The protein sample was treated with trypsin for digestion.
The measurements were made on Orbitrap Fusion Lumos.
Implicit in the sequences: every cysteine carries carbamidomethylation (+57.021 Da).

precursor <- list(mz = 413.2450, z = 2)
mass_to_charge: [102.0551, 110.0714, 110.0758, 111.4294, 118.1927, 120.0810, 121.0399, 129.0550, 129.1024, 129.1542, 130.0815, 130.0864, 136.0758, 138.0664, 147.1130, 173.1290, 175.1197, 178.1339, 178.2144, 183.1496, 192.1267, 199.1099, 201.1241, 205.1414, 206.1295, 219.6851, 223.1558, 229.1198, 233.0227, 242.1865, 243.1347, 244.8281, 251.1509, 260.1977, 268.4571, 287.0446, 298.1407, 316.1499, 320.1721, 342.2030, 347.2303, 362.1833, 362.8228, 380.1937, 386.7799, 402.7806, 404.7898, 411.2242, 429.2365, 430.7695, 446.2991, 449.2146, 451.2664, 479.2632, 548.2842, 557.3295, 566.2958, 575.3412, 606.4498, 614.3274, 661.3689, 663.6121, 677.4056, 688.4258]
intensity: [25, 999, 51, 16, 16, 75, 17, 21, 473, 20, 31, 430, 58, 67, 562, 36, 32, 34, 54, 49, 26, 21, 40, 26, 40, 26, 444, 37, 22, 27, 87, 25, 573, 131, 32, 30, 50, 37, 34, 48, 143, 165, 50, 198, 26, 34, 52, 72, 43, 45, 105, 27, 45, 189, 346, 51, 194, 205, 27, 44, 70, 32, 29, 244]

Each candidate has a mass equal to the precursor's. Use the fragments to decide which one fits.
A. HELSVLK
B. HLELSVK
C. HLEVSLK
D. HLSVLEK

Option C: HLEVSLK. The number of matched b and y ions is 6 for A, 6 for B, 10 for C and 4 for D.

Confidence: 0.99
Assigned peaks:
110.0714,imm(H)
251.1509,b2
147.1130,y1
129.1024,y1-H2O
223.1558,a2
130.0864,y1-NH3
548.2842,b5-H2O
688.4258,y6
575.3412,y5
380.1937,b3
566.2958,b5
479.2632,b4
362.1833,b3-H2O
347.2303,y3
260.1977,y2
446.2991,y4
243.1347,int(LE)
661.3689,b6-H2O
557.3295,y5-H2O
298.1407,int(EVS-H2O)
342.2030,int(LEV)
451.2664,a4
429.2365,int(LEVS)
201.1241,int(SL)
229.1198,int(EV)
316.1499,int(EVS)
173.1290,int(SL-CO)
242.1865,y2-H2O
102.0551,imm(E)